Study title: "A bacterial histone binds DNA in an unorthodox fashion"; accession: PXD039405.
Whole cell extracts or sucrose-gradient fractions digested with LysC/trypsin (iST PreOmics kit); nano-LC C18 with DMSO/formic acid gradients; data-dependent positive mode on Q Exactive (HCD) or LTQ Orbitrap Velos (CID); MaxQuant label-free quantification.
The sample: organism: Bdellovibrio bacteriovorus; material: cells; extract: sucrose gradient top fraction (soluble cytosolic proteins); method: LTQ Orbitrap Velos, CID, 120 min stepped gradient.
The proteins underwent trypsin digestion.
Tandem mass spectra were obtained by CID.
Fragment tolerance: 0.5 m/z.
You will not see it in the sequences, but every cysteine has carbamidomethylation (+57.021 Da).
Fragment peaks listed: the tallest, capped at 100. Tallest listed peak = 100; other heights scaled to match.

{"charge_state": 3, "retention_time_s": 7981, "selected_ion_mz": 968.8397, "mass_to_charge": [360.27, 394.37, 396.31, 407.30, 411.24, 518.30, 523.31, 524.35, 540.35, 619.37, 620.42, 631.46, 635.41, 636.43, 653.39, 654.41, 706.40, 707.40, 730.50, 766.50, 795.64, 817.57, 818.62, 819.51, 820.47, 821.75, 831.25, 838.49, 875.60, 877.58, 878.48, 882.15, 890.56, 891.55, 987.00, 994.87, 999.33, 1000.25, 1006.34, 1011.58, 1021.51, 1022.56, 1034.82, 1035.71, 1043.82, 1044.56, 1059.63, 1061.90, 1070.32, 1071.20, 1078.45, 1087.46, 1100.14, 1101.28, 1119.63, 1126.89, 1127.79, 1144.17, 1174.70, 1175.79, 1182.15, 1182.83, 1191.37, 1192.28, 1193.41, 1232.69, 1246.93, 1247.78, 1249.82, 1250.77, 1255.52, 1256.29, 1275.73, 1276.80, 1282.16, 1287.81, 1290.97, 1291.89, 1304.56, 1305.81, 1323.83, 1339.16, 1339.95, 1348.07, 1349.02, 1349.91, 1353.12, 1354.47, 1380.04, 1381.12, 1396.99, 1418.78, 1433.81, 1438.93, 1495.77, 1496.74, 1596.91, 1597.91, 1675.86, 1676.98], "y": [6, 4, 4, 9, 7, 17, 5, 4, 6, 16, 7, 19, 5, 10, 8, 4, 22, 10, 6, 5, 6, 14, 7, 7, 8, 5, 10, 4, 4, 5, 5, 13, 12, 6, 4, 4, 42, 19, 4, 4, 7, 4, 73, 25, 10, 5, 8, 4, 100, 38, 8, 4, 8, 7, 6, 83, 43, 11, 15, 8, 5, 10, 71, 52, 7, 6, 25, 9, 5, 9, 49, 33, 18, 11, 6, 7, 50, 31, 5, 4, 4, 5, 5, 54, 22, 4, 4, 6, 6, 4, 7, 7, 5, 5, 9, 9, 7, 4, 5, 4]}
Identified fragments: 407.30: y(3) +FIK | 619.37: y(5) +PD | 706.40: y(6) +S | 890.56: y(8) +AL | 1021.51: y(9) +M | 882.15: y(15)²⁺ | 999.33: y(17)²⁺ +FS | 1034.82: y(18)²⁺ +A | 1070.32: y(19)²⁺ +A | 1126.89: y(20)²⁺ +L | 1191.37: y(21)²⁺ +E | 1255.52: y(22)²⁺ +Q | 1290.97: y(23)²⁺ +A | 1348.07: y(24)²⁺ +N | 396.31: b(4) | 653.39: b(6) +QE | 766.50: b(7) +L | 1043.82: b(19)²⁺ | 1100.14: b(20)²⁺ +L | 1249.82: b(23)²⁺ +SPD | 635.41: b(6)-H2O | 636.43: b(6)-NH3 | 831.25: y(14)²⁺ or y(22)-H2O³⁺ | 620.42: y(5) iso1 | 654.41: b(6) iso1 | 707.40: y(6) iso1 | 1022.56: y(9) iso1
Plausible peptides:
* LPNAQELAAFSTQLRNEMALSPDFIK (near certain, 99%)
Modified residues: none
Elemental formula: C129H206N34O40S
Calculated mass: 2903.4851 Da
Bonds covered: 15 of 25
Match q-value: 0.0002
From protein: Citrate synthase (B9G79_15575, A0A1Z3NBN3)
Taxon: Bdellovibrio bacteriovorus
Neutral mass: 2903.497 Da